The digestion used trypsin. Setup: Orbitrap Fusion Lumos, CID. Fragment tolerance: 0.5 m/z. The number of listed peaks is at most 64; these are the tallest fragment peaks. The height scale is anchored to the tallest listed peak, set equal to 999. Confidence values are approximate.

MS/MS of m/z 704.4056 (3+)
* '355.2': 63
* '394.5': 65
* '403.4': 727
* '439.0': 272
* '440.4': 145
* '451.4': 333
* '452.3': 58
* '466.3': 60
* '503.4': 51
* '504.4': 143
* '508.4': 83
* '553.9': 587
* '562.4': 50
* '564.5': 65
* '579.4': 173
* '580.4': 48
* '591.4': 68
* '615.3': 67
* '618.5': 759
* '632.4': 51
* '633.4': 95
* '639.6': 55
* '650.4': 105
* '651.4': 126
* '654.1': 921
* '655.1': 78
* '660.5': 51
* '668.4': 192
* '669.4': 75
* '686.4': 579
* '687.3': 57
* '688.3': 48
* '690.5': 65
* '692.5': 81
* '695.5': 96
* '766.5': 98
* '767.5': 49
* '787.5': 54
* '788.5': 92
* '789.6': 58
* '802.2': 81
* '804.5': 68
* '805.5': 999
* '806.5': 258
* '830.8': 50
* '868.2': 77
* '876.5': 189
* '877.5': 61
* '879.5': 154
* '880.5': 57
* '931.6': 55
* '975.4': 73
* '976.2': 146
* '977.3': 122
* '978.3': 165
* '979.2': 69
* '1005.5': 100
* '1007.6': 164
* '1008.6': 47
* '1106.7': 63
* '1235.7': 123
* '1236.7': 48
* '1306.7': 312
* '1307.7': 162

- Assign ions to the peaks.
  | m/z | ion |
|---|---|
| 403.4 | y4(2+) |
| 439.0 | y5(2+) |
| 440.4 | b5(2+) |
| 451.4 | y1 |
| 452.3 | y1 iso1 |
| 503.4 | y6(2+) |
| 504.4 | b6(2+) or a2 |
| 553.9 | b7(2+) |
| 562.4 | y2-NH3 |
| 579.4 | y2 |
| 580.4 | y2 iso1 |
| 591.4 | a3 |
| 618.5 | b8(2+) |
| 654.1 | b9(2+) |
| 690.5 | y3-H2O |
| 766.5 | b4 |
| 767.5 | b4 iso1 |
| 787.5 | y4-H2O |
| 788.5 | y4-NH3 |
| 789.6 | y4-NH3 iso1 |
| 805.5 | y4 |
| 806.5 | y4 iso1 |
| 876.5 | y5 |
| 877.5 | y5 iso1 |
| 879.5 | b5 |
| 880.5 | b5 iso1 |
| 1005.5 | y6 |
| 1007.6 | b6 |
| 1008.6 | b6 iso1 |
| 1106.7 | b7 |
| 1235.7 | b8 |
| 1236.7 | b8 iso1 |
| 1306.7 | b9 |
| 1307.7 | b9 iso1 |

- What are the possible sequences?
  {"[TMTpro]-LNSFIQVEAPEQK[TMTpro]": "secure, 99%"}

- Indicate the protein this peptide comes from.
  Adenomatous polyposis coli protein (Apc, P70478), residues 2721 to 2733.

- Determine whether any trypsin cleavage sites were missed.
  Missed sites: 0.

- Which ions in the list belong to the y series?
  y1, y2, y4, y5 and y6.

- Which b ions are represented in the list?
  b4, b5, b6, b7, b8 and b9.